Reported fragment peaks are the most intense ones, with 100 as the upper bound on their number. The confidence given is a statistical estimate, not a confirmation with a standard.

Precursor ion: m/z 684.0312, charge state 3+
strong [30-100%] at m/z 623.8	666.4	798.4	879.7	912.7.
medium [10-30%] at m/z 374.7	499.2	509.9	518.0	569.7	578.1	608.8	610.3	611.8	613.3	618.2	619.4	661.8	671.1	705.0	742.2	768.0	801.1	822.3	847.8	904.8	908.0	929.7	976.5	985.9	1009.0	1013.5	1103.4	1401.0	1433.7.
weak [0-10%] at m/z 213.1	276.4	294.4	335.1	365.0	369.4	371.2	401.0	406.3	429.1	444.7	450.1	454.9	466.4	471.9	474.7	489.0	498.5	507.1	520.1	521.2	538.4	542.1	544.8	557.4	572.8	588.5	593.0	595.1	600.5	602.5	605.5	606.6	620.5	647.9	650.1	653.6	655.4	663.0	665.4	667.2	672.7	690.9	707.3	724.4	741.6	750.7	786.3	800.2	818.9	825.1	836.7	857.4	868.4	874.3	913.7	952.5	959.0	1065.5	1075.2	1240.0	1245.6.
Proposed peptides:
1) LIPQVVYYVYAYGQM[+15.9949]VK: 98%
PTMs: oxidation on M15 | Elemental formula: C99H148N20O25S | Calculated mass: 2049.0645 Da | Mass error: +3.5 ppm | Matched intensity: 15% | From protein: Threonine synthase (C8U37_11926, A0A2T5IDU3) | Taxon: Trichococcus patagoniensis | Order not fixed by the main ion series: P3-V5, V6-Y8, V9-A11, G13-V16
Explained peaks:
m/z 371.2: y6²⁺
m/z 578.1: y5
m/z 655.4: b11²⁺
m/z 750.7: y12²⁺
m/z 912.7: y15²⁺
m/z 952.5: b16²⁺
m/z 976.5: b8

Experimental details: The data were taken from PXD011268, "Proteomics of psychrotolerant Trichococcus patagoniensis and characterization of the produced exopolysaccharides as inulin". Sample organism: Trichococcus patagoniensis. Sample details: strain: DSM 18806T; material: cells; treatment: growth at 30 °C; extract: French press lysate, in-gel tryptic digest; fraction: gel slice b. The enzyme used for digestion was trypsin. MS2 spectra: CID, acquired on LTQ Orbitrap. Fragment tolerance: 0.5 m/z.